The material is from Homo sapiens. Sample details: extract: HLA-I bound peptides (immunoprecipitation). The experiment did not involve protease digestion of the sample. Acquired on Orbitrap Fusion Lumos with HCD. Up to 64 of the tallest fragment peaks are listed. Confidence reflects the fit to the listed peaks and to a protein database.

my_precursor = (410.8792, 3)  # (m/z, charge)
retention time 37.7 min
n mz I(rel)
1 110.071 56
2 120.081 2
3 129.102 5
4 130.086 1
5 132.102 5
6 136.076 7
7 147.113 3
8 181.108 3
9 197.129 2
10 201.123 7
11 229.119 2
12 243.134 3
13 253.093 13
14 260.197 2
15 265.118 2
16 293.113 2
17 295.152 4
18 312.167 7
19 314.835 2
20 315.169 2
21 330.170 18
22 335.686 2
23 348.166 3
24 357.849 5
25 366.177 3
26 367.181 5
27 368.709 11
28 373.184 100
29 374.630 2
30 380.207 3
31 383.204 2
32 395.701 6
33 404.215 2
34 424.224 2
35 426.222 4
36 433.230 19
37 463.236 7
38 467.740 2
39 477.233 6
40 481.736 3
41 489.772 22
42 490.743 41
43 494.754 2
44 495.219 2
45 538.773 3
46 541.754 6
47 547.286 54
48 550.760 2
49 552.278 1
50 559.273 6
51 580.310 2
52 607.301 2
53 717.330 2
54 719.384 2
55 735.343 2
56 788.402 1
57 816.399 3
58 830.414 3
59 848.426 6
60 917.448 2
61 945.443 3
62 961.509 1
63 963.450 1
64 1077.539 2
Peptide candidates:
#1 HDLERRYEL (confidence 99%)
PTMs: none
Formula: C53H83N17O17
Theoretical neutral mass: 1229.6153 Da
Precursor mass error: +0.4 ppm
Source protein: EH domain-binding protein 1 (EHBP1, Q8NDI1)
Protein positions: 1143-1151
Taxon: Homo sapiens
Neutral mass: 1229.616 Da
Residues whose order the peaks leave open: Y7-E8
Fragment assignments:
m/z 132.102: y1
m/z 580.310: y4
m/z 368.709: y5++
m/z 433.230: y6++
m/z 489.772: y7++
m/z 547.286: y8++
m/z 253.093: b2
m/z 366.177: b3
m/z 495.219: b4
m/z 404.215: b6++
m/z 243.134: y2-H2O
m/z 719.384: y5-NH3
m/z 848.426: y6-NH3
m/z 424.224: y6-H2O++
m/z 961.509: y7-NH3
m/z 538.773: y8-NH3++
m/z 348.166: b3-H2O
m/z 395.701: b6-NH3++
m/z 477.233: b7-NH3++
m/z 541.754: b8-NH3++
m/z 201.123: int DL-CO
m/z 229.119: int DL
m/z 265.118: int YE-CO
m/z 293.113: int YE
m/z 110.071: Imm-H
m/z 136.076: Imm-Y